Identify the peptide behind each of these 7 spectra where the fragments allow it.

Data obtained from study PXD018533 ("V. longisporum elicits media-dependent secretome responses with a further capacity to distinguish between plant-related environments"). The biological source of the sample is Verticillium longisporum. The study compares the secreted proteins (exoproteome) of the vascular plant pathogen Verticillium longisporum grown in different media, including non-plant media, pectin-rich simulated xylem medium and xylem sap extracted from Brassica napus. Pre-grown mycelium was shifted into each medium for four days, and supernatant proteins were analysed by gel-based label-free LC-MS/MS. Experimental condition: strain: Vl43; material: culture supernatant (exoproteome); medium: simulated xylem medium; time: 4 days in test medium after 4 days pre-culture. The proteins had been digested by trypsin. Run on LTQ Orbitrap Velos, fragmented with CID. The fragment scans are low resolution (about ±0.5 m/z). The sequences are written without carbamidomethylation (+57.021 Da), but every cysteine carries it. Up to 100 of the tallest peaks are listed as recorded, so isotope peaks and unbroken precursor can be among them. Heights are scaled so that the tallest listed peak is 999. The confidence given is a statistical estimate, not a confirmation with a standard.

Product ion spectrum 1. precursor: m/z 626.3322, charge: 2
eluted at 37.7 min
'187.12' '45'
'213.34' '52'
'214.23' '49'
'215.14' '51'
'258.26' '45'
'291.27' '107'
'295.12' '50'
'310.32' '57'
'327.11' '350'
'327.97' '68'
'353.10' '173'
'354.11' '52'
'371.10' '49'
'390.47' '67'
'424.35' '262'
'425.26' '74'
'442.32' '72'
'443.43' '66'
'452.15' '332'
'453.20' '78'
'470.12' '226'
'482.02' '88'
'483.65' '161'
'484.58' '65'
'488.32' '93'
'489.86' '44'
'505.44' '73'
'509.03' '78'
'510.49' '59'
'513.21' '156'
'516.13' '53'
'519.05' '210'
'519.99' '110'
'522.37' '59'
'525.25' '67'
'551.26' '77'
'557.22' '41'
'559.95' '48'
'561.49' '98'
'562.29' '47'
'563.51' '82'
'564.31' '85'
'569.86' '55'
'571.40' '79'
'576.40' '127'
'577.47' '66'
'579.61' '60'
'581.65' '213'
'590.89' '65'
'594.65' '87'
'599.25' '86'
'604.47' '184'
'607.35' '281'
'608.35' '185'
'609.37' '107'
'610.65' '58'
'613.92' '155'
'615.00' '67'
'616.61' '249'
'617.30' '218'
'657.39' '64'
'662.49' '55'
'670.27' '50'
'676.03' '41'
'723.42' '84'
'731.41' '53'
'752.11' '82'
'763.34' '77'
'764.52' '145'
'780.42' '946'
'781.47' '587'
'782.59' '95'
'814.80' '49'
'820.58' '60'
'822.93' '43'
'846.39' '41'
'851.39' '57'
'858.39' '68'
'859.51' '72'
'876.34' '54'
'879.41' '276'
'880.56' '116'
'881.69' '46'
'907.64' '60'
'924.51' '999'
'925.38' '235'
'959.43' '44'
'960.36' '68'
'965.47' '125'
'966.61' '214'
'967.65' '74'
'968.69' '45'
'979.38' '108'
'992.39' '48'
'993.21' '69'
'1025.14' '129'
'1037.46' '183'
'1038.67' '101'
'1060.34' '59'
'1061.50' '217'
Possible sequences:
1. NVLPPGN(+0.98)APTVTA: 0.60
2. N(+0.98)VLPPGNAPTVTA: 0.20
Fragment ions under the best match: 488.32 is y5; 925.38 is y10; 327.11 is b3; 424.35 is b4; 1061.50 is b11; 617.30 is precursor-H2O++; 425.26 is b4 13C

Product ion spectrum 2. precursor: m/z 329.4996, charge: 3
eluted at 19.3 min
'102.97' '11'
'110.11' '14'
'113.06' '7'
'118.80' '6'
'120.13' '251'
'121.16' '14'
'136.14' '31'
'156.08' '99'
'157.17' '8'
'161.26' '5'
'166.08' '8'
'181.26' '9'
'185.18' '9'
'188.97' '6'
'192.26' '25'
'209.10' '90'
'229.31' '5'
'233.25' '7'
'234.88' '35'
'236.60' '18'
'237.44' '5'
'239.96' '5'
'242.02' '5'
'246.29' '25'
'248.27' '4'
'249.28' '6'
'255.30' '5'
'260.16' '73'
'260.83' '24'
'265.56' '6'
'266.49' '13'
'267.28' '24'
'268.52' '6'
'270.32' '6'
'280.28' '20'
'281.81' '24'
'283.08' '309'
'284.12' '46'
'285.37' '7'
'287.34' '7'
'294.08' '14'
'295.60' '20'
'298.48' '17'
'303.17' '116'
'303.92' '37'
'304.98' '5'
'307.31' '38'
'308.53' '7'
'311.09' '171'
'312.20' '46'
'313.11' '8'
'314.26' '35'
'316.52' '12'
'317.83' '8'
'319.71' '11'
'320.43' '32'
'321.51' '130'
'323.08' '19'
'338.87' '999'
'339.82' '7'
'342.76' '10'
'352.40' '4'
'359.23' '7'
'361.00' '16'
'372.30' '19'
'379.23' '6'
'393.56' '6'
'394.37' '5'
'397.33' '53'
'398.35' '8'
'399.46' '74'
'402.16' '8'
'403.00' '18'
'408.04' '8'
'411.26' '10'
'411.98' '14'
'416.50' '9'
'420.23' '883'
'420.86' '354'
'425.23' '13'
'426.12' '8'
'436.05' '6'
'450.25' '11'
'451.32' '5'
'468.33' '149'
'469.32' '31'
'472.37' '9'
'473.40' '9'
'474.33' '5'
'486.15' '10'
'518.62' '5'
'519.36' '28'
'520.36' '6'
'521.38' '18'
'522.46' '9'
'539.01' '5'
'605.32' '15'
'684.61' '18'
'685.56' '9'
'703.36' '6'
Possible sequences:
1. FYAHALQH: 0.99
Fragment ions: 156.08 is y1; 397.33 is y3; 468.33 is y4; 234.88 is y4++; 303.17 is y5++; 338.87 is y6++; 420.23 is y7++; 311.09 is b2; 519.36 is b4; 260.16 is b4++; 283.08 is a2; 120.13 is immonium F; 136.14 is immonium Y; 398.35 is y3 13C; 469.32 is y4 13C; 520.36 is b4 13C

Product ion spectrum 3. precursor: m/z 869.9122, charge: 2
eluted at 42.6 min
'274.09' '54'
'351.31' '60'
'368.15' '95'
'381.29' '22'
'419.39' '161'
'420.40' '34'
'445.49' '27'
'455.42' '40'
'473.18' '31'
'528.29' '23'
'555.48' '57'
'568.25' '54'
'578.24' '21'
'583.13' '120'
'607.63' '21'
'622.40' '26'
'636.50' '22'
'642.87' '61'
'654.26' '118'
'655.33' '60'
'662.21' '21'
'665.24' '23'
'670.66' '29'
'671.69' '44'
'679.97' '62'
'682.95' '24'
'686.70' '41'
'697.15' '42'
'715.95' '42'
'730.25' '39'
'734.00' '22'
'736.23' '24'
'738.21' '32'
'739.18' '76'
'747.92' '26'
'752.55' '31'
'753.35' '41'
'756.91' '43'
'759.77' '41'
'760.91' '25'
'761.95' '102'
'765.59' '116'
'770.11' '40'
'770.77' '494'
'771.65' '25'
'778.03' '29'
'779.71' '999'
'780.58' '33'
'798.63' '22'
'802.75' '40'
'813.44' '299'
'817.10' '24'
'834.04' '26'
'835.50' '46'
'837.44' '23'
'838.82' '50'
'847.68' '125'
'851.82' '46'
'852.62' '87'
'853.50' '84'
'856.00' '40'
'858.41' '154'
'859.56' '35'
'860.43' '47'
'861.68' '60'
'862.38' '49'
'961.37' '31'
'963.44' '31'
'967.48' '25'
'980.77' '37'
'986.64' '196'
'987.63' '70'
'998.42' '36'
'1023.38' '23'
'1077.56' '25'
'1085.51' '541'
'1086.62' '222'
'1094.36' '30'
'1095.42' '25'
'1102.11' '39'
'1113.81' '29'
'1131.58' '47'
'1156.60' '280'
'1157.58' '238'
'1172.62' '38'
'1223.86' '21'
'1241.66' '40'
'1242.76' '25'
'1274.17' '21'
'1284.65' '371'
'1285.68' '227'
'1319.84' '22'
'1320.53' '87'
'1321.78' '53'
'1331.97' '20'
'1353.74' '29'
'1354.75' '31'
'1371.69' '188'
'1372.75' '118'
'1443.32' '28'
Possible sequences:
1. FDRPGGEVQVAQSWY: 0.99
Fragment ions: 368.15 is y2; 583.13 is y4; 654.26 is y5; 753.35 is y6; 1320.53 is y12; 419.39 is b3; 858.41 is b8; 986.64 is b9; 1085.51 is b10; 1156.60 is b11; 1284.65 is b12; 1371.69 is b13; 779.71 is b14++; 963.44 is y8-NH3; 1353.74 is b13-H2O; 420.40 is b3 13C; 655.33 is y5 13C; 859.56 is b8 13C; 987.63 is b9 13C; 1086.62 is b10 13C; 1157.58 is b11 13C; 1285.68 is b12 13C; 1372.75 is b13 13C

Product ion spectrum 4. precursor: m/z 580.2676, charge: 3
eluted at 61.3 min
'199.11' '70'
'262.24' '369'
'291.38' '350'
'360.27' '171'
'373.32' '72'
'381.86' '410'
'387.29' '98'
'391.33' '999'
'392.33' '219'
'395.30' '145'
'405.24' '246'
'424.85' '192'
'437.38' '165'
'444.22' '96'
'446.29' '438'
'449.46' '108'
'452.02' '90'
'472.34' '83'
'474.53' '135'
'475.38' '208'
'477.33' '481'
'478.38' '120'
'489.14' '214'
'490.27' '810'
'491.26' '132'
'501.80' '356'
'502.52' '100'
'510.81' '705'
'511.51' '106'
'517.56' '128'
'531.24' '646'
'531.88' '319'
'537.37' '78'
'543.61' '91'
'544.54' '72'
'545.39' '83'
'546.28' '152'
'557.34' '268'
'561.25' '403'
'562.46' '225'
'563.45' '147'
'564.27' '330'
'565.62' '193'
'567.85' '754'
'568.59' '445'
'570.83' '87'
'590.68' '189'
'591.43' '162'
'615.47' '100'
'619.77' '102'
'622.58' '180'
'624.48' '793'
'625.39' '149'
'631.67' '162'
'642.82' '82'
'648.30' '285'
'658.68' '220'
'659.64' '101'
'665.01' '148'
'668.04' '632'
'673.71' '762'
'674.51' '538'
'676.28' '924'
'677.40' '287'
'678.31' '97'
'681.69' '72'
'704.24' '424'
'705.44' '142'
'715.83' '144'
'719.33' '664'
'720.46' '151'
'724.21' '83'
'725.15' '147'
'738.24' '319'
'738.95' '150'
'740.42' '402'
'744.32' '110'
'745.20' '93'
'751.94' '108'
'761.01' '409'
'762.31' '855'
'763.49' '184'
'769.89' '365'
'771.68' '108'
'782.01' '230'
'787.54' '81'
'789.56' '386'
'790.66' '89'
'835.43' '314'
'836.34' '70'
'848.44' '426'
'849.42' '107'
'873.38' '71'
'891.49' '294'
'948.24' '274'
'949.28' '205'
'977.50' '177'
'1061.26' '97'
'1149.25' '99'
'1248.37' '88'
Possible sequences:
1. FAWWGAEEN(+0.98)GLWGSK: 0.90
Fragment ions: 291.38 is y3; 477.33 is y4; 762.31 is y7; 381.86 is y7++; 891.49 is y8; 446.29 is y8++; 510.81 is y9++; 546.28 is y10++; 668.04 is y12++; 761.01 is y13++; 405.24 is b3; 591.43 is b4; 648.30 is b5; 719.33 is b6; 848.44 is b7; 424.85 is b7++; 977.50 is b8; 489.14 is b8++; 725.15 is b12++; 873.38 is y8-H2O; 537.37 is y10-H2O++; 387.29 is b3-H2O; 478.38 is y4 13C; 720.46 is b6 13C; 763.49 is y7 13C; 849.42 is b7 13C

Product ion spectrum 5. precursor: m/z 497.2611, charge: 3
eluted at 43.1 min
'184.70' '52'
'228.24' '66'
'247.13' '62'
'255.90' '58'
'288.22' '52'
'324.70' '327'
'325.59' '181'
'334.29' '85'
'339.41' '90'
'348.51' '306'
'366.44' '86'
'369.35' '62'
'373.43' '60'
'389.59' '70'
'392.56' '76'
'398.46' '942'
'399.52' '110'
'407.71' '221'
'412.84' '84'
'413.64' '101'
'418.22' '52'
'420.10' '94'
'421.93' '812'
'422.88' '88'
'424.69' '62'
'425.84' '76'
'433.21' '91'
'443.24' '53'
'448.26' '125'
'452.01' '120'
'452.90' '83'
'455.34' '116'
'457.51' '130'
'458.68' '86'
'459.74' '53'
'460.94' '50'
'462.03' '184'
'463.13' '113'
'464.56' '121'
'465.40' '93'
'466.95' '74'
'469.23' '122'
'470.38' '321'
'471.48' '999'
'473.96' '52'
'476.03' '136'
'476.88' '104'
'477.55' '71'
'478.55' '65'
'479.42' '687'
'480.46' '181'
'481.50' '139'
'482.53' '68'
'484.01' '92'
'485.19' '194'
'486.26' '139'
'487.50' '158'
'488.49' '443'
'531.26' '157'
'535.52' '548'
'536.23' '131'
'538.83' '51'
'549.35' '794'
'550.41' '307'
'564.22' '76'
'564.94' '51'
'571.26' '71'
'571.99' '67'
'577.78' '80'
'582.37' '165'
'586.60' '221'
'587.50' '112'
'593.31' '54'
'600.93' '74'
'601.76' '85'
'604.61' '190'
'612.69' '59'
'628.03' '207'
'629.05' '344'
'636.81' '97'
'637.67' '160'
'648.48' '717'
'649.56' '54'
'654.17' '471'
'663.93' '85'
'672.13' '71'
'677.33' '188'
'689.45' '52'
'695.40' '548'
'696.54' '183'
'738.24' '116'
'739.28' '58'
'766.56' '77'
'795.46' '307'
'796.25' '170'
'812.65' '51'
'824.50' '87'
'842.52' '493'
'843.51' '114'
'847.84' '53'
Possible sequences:
1. Q(+0.98)HFPALFVETTAK: 0.98
Fragment ions: 549.35 is y5; 648.48 is y6; 324.70 is y6++; 795.46 is y7; 398.46 is y7++; 538.83 is y10++; 582.37 is b5; 695.40 is b6; 348.51 is b6++; 842.52 is b7; 421.93 is b7++; 471.48 is b8++; 586.60 is b10++; 636.81 is b11++; 339.41 is b6-H2O++; 824.50 is b7-H2O; 628.03 is b11-H2O++; 550.41 is y5 13C; 649.56 is y6 13C; 696.54 is b6 13C; 843.51 is b7 13C

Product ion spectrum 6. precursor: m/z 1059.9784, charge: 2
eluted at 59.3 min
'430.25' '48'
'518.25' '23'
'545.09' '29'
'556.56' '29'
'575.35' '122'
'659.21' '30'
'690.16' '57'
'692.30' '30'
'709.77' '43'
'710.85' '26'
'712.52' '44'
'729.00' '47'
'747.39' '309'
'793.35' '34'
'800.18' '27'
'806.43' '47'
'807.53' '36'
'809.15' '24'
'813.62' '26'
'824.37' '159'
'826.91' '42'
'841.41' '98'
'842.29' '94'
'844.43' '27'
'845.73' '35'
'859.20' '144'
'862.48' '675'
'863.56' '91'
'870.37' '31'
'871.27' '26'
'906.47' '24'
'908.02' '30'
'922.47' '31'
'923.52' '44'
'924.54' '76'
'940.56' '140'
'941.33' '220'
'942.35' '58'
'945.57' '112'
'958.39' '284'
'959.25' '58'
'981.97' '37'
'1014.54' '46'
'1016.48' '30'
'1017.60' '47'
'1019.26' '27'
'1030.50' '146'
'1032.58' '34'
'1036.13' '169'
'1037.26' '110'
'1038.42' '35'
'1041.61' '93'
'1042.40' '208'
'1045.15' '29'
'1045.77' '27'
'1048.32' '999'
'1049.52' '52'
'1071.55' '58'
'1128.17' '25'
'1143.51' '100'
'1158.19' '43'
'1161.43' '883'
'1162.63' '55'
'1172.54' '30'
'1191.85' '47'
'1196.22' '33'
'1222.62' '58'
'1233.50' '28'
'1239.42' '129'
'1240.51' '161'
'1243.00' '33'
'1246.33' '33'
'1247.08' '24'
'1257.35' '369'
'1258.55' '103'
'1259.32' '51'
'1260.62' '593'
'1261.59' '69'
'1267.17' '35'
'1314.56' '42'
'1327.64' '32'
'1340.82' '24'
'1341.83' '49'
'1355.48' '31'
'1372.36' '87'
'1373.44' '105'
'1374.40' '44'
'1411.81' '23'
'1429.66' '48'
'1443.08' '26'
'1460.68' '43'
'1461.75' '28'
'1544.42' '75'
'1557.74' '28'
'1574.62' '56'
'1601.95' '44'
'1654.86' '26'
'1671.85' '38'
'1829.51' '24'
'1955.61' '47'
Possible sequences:
1. NDWENSIVIWN(+0.98)GDGAGGWK: 0.99
Fragment ions: 518.25 is y5; 575.35 is y6; 690.16 is y7; 747.39 is y8; 862.48 is y9; 1048.32 is y10; 1161.43 is y11; 1260.62 is y12; 1373.44 is y13; 1460.68 is y14; 1574.62 is y15; 945.57 is y17++; 545.09 is b4; 659.21 is b5; 859.20 is b7; 958.39 is b8; 1071.55 is b9; 1257.35 is b10; 1372.36 is b11; 1429.66 is b12; 1030.50 is y10-H2O; 1143.51 is y11-H2O; 1557.74 is y15-NH3; 841.41 is b7-H2O; 940.56 is b8-H2O; 941.33 is b8-NH3; 1239.42 is b10-H2O; 1240.51 is b10-NH3; 863.56 is y9 13C; 942.35 is b8-NH3 13C; 959.25 is b8 13C; 1049.52 is y10 13C; 1261.59 is y12 13C; 1374.40 is y13 13C; 1461.75 is y14 13C

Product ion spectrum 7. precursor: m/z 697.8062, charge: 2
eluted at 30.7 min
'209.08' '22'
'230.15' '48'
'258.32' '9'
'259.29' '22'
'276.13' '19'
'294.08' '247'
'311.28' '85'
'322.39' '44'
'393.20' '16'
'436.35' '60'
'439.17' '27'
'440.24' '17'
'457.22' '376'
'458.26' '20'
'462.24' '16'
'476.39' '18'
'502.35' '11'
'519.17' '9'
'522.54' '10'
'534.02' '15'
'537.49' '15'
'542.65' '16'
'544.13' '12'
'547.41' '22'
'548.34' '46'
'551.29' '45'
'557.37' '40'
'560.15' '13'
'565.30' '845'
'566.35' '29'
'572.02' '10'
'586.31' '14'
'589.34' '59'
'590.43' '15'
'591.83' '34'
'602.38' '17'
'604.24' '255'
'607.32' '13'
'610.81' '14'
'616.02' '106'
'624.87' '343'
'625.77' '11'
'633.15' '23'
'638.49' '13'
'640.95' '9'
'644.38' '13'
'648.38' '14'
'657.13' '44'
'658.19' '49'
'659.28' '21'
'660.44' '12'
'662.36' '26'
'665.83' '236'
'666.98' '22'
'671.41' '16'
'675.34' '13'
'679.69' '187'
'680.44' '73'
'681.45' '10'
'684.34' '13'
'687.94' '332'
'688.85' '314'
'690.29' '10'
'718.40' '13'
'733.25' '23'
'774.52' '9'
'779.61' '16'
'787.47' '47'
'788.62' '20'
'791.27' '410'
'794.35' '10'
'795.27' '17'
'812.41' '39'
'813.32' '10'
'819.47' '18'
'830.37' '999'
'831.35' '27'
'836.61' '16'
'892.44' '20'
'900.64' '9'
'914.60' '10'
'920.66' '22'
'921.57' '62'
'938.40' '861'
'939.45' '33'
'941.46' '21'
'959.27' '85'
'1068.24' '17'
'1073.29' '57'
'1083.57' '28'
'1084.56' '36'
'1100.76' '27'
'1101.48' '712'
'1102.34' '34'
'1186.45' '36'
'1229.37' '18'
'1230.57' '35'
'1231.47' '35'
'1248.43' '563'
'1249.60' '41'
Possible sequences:
1. AHLNEPEFYM(+15.99)Q: 0.99
Fragment ions: 457.22 is y3; 604.24 is y4; 733.25 is y5; 830.37 is y6; 959.27 is y7; 1186.45 is y9; 209.08 is b2; 436.35 is b4; 565.30 is b5; 791.27 is b7; 938.40 is b8; 1101.48 is b9; 1248.43 is b10; 624.87 is b10++; 439.17 is y3-H2O; 812.41 is y6-H2O; 941.46 is y7-H2O; 548.34 is b5-NH3; 1083.57 is b9-H2O; 1084.56 is b9-NH3; 1230.57 is b10-H2O; 1231.47 is b10-NH3; 616.02 is b10-H2O++; 294.08 is y2 or a3; 458.26 is y3 13C; 566.35 is b5 13C; 831.35 is y6 13C; 939.45 is b8 13C; 1102.34 is b9 13C; 1249.60 is b10 13C